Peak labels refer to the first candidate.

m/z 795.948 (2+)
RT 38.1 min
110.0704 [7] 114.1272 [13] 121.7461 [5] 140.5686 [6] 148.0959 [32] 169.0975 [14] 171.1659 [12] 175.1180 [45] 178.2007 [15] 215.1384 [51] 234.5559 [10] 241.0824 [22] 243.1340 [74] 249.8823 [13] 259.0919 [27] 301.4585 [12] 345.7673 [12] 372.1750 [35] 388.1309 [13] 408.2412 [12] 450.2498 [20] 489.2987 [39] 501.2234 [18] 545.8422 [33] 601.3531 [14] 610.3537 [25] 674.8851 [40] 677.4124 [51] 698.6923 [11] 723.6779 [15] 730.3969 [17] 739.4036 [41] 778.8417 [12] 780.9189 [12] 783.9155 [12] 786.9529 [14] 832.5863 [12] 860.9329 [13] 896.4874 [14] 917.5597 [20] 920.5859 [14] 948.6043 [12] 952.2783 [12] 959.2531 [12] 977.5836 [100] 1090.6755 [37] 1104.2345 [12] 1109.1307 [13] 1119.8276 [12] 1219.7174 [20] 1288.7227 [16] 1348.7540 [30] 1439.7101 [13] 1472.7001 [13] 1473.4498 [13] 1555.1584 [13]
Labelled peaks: 175.1180 y1, 215.1384 a2, 241.0824 int. EE-H2O, 243.1340 b2, 259.0919 int. EE, 372.1750 b3, 450.2498 y4, 489.2987 y9²⁺, 501.2234 b4, 545.8422 y10²⁺, 601.3531 y11-H2O²⁺, 610.3537 y11²⁺, 674.8851 y12²⁺, 677.4124 y6, 730.3969 y13-H2O²⁺, 739.4036 y13²⁺, 786.9529 precursor-H2O²⁺, 896.4874 b8-H2O, 920.5859 y8, 977.5836 y9, 1090.6755 y10, 1219.7174 y11, 1288.7227 b11, 1348.7540 y12
Match: IEEELGSK[Dimethyl]AK[Dimethyl]FAGR 85% or other 15%
Monoisotopic mass: 1589.8777 Da; Bonds covered: 10 of 13; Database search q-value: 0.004; Protein match: Alpha-enolase (Eno1, P17182); Residues: 413-426; Residues the ladder does not order: S7-K8, A9-K10, A12-G13

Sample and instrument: Origin (species): Mus musculus. Conditions of this sample: strain: C57BL/6; material: primary cortical neurons (embryonic, 7 days in vitro); medium: neurobasal medium with B27; extract: N-terminal peptide enrichment (TAILS); fraction: fraction 2. Proteolytic enzyme: trypsin. Instrument = LTQ Orbitrap; fragmentation = HCD.